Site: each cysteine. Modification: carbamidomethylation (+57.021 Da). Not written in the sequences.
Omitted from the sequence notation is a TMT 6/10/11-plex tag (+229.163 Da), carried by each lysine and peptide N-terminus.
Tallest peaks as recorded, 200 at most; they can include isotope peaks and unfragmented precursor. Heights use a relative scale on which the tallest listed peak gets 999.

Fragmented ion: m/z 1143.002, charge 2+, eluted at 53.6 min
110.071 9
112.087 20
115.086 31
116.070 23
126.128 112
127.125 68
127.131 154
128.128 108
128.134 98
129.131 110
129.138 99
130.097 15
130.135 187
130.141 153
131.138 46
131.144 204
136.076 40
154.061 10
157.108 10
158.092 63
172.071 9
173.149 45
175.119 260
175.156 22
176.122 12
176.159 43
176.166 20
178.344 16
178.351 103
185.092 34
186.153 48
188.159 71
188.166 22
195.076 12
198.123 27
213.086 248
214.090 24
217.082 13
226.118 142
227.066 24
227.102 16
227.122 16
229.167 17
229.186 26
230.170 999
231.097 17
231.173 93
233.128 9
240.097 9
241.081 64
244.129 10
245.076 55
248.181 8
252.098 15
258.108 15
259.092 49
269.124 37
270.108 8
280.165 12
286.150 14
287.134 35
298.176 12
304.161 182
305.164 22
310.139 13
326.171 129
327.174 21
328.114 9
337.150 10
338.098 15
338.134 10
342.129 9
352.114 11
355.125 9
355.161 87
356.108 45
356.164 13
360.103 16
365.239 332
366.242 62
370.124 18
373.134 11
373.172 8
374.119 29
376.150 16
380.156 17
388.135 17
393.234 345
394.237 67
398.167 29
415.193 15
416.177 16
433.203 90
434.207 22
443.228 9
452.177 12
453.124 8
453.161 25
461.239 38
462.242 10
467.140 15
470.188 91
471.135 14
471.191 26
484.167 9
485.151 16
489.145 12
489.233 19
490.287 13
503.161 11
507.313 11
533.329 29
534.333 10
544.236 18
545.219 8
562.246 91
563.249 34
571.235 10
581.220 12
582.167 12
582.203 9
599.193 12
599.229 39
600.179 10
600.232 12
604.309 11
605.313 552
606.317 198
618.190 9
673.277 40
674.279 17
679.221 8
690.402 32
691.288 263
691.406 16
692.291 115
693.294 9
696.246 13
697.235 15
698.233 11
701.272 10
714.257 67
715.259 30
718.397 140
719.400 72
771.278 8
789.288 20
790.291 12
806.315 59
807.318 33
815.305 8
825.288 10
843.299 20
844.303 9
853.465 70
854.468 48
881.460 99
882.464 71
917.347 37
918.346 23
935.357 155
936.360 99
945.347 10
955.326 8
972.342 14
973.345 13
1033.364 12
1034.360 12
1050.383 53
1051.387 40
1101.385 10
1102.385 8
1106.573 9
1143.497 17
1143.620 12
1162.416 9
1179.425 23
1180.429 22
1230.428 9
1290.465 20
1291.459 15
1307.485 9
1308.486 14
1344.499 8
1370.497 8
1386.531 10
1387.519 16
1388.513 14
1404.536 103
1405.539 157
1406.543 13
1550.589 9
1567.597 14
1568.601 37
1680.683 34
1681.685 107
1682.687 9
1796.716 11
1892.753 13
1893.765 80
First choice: YPDLYPQEDEDEEEER [99%]
Mods: only the fixed ones; Molecular formula: C95[13C]4H142N21[15N]O40; Calculated mass: 2283.9858 Da; Explained intensity: 84%; Bonds covered: 15 of 15; Species: Homo sapiens
Peak assignments: 112.087 R-NH3 immonium, 126.128 tag reporter, 127.125 tag reporter, 127.131 tag reporter, 128.128 tag reporter, 128.134 tag reporter, 129.131 tag reporter, 129.138 tag reporter, 130.135 tag reporter, 130.141 tag reporter, 131.138 tag reporter, 131.144 tag reporter, 136.076 Y immonium, 157.108 y1-H2O, 158.092 y1-NH3, 175.119 y1, 176.122 y1 isotope, 185.092 internal-PD-CO, 198.123 internal-PQ-CO, 213.086 internal-PD, 214.090 internal-PD isotope, 217.082 internal-ED-CO, 226.118 internal-PQ, 227.066 internal-ED-H2O, 227.122 internal-PQ isotope, 230.170 whole tag, 231.097 internal-EE-CO, 231.173 whole tag isotope, 240.097 internal-QE-H2O, 241.081 internal-EE-H2O, 245.076 internal-ED, 258.108 internal-QE, 259.092 internal-EE, 286.150 y2-H2O, 287.134 y2-NH3, 304.161 y2, 305.164 y2 isotope, 326.171 internal-PDL, 327.174 internal-PDL isotope, 337.150 internal-PQE-H2O, 355.125 internal-QED-H2O, 355.161 internal-PQE, 356.108 internal-EDE-H2O, 356.164 internal-PQE isotope, 360.103 internal-DED, 365.239 a1, 366.242 a1 isotope, 370.124 internal-EEE-H2O, 373.134 internal-QED, 374.119 internal-EDE, 388.135 internal-EEE, 393.234 b1, 394.237 b1 isotope, 415.193 y3-H2O, 416.177 y3-NH3, 433.203 y3, 434.207 y3 isotope, 470.188 internal-PQED, 471.191 internal-PQED isotope, 489.145 internal-EDED, 489.233 internal-PDLY, 490.287 b2, 503.161 internal-EDEE, 544.236 y4-H2O, 545.219 y4-NH3, 562.246 y4, 563.249 y4 isotope, 599.229 internal-PQEDE, 600.232 internal-PQEDE isotope, 605.313 b3, 606.317 b3 isotope, 673.277 y5-H2O, 674.279 y5-H2O isotope, 690.402 a4, 691.288 y5, 691.406 a4 isotope, 692.291 y5 isotope, 693.294 y5 2nd isotope, 714.257 internal-PQEDED, 715.259 internal-PQEDED isotope, 718.397 b4, 719.400 b4 isotope, 789.288 y6-NH3, 790.291 y6-NH3 isotope, 806.315 y6, 807.318 y6 isotope, 853.465 a5, 854.468 a5 isotope, 881.460 b5, 882.464 b5 isotope, 917.347 y7-H2O, 918.346 y7-H2O isotope, 935.357 y7, 936.360 y7 isotope, 1033.364 y8-NH3, 1034.360 y8-NH3 isotope, 1050.383 y8, 1051.387 y8 isotope, 1106.573 b7, 1179.425 y9, 1180.429 y9 isotope, 1290.465 y10-NH3, 1291.459 y10-NH3 isotope, 1307.485 y10, 1308.486 y10 isotope, 1386.531 y11-H2O, 1387.519 y11-NH3, 1388.513 y11-NH3 isotope, 1404.536 y11, 1405.539 y11 isotope, 1406.543 y11 2nd isotope, 1567.597 y12, 1680.683 y13, 1892.753 y15

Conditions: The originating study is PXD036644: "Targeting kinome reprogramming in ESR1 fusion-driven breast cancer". The study covers Homo sapiens and Mus musculus. Conditions of this sample: material: patient-derived xenograft tumor; clinical group: ER-positive breast cancer; fraction: 05. Digestion enzyme: trypsin. Instrument used: LTQ Orbitrap. Fragmentation used: HCD.